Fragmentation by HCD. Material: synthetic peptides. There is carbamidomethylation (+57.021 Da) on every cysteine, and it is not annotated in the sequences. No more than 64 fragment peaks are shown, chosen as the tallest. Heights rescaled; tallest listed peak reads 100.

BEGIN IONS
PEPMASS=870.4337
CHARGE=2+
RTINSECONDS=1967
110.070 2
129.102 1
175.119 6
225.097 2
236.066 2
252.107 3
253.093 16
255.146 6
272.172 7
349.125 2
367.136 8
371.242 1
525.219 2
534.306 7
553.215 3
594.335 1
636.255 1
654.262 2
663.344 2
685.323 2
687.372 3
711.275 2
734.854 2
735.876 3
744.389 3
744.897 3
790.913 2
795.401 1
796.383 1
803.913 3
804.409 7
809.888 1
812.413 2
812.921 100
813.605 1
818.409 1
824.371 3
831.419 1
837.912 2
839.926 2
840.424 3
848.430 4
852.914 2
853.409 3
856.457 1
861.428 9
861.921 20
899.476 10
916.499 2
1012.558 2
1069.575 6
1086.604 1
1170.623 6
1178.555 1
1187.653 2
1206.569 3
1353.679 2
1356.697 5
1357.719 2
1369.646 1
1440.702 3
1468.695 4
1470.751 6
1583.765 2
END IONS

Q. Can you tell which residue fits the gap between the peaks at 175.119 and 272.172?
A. Subtraction gives 97.053, which matches the residue mass of proline (P) (97.053).

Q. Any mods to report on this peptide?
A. Modifications to report: none.

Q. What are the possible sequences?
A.
#1 DHNWTGLPREYVPR (prob. 99%)

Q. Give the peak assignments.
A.
ion	m/z
y1	175.119
y2	272.172
y3	371.242
y4	534.306
y5	663.344
y7	916.499
y9	1086.604
y10	1187.653
y10^2	594.335
y11^2	687.372
y12^2	744.389
y13^2	812.921
b2	253.093
b3	367.136
b4	553.215
b5	654.262
b6	711.275
b7	824.371
b10	1206.569
b11	1369.646
b11^2	685.323
b12	1468.695
b12^2	734.854
y2-NH3	255.146
y7-NH3	899.476
y8-NH3	1012.558
y9-NH3	1069.575
y10-NH3	1170.623
y11-NH3	1356.697
y12-NH3	1470.751
y12-NH3^2	735.876
y13-H2O^2	803.913
y13-NH3^2	804.409
b3-H2O	349.125
b5-H2O	636.255
a2	225.097
a4	525.219
a12	1440.702
prec-H2O^2	861.428
prec-NH3^2	861.921
HN internal	252.107
immonium H	110.070

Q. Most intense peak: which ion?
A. The ion y13^2 accounts for m/z 812.921: the last 13 residues (HNWTGLPREYVPR), charge 2+.

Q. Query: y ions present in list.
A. y1, y2, y3, y4, y5, y7, y9, y10, y11, y12 and y13.

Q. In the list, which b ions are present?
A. b2, b3, b4, b5, b6, b7, b10, b11 and b12.